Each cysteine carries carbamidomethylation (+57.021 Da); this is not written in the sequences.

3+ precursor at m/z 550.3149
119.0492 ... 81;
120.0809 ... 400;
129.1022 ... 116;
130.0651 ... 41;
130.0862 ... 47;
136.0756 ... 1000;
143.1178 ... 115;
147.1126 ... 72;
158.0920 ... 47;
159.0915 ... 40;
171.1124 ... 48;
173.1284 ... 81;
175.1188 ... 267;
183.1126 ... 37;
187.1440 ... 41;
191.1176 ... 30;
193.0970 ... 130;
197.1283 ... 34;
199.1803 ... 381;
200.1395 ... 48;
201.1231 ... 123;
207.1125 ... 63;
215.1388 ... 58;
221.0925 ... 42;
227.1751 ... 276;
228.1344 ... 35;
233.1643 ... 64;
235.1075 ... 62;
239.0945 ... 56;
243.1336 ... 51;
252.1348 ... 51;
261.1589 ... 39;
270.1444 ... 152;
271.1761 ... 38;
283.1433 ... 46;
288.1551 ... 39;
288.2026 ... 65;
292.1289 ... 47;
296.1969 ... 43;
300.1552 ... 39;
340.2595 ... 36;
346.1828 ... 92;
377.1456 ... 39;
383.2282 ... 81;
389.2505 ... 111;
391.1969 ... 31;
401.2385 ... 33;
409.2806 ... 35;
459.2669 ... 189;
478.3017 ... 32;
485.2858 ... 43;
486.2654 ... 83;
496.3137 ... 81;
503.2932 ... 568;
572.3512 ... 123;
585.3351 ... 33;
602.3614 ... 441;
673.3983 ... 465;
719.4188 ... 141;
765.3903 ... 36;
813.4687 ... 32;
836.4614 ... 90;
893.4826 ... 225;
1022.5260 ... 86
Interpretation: ILLSSLEGYAVNTIR 0.99
Modifications: none
Molecular formula: C74H125N19O23
Matched intensity: 74%
Ion assignments:
136.0756  imm Y
143.1178  AV-28 internal
158.0920  y1-17
171.1124  AV internal
173.1284  LS-28 internal
175.1188  y1
183.1126  LS-18 internal
187.1440  TI-28 internal
193.0970  GY-28 internal
197.1283  TI-18 internal
199.1803  a2
201.1231  LS internal
207.1125  YA-28 internal
215.1388  TI internal
221.0925  GY internal
227.1751  b2
235.1075  YA internal
243.1336  LE internal
270.1444  LSS-18 internal
271.1761  y2-17
288.1551  LSS internal
288.2026  y2
292.1289  GYA internal
300.1552  LEG internal
340.2595  b3
389.2505  y3
391.1969  GYAV internal
401.2385  LLSS internal
409.2806  b4-18
485.2858  y4-18
486.2654  y4-17
496.3137  b5-18
503.2932  y4
585.3351  y5-17
602.3614  y5
673.3983  y6
813.4687  b8
836.4614  y7
893.4826  y8
1022.5260  y9

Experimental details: The proteins underwent trypsin digestion. The measurements used Q Exactive as the mass spectrometer and HCD for fragmentation.